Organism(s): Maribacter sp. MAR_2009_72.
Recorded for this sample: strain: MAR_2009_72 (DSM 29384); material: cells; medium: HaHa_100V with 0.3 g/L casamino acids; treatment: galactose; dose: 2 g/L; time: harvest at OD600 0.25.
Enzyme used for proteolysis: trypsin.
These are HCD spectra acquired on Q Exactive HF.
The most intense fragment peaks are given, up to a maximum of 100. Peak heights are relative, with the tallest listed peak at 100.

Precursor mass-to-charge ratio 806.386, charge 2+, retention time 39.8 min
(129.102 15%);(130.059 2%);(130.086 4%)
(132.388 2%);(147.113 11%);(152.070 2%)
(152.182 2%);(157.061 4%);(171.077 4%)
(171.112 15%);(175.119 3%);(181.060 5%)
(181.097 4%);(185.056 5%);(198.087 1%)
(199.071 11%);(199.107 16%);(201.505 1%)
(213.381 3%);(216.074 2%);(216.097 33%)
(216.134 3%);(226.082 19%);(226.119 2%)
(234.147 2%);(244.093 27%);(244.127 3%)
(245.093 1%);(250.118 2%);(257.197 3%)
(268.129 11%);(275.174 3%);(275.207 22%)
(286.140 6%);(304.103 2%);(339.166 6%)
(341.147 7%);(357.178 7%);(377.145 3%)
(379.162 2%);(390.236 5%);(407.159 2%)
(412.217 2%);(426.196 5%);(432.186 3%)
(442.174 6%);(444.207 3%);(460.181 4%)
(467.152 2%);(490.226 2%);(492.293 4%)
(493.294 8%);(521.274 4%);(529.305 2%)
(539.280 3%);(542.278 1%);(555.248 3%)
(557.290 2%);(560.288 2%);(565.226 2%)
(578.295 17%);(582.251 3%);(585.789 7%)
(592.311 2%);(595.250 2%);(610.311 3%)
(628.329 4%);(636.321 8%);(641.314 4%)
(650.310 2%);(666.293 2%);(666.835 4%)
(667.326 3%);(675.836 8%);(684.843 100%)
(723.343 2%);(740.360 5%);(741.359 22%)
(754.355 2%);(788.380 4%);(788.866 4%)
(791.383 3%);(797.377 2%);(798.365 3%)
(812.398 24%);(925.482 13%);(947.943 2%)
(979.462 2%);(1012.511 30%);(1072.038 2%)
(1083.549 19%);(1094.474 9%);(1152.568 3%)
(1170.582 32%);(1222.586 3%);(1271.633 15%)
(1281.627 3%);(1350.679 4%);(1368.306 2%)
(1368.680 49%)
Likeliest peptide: NEPTSASLAYGMDKK, 99%
Modified residues: none
Backbone bonds with an ion: 13 of 14
Specificity: one end was not made by the enzyme
Stretches of unproven order: N1-E2
Peaks accounted for: 129.102 -> y1-18, 130.086 -> y1-17, 147.113 -> y1, 171.112 -> int PT-28, 181.097 -> int PT-18, 199.107 -> int PT, 216.097 -> a2, 216.134 -> int DK-28, 226.082 -> b2-18, 244.093 -> b2, 244.127 -> int DK, 257.197 -> y2-18, 268.129 -> int PTS-18, 275.207 -> y2, 286.140 -> int PTS, 341.147 -> b3, 357.178 -> int PTSA, 390.236 -> y3, 444.207 -> int PTSAS, 521.274 -> y4, 542.278 -> y10^2, 557.290 -> int PTSASL, 560.288 -> y5-18, 578.295 -> y5, 582.251 -> b6-18, 585.789 -> y11^2, 636.321 -> y12^2, 675.836 -> y13-18^2, 684.843 -> y13^2, 723.343 -> y6-18, 740.360 -> y14-18^2, 741.359 -> y6, 797.377 -> prec-18^2, 812.398 -> y7, 925.482 -> y8, 1012.511 -> y9, 1083.549 -> y10, 1152.568 -> y11-18, 1170.582 -> y11, 1271.633 -> y12, 1350.679 -> y13-18, 1368.680 -> y13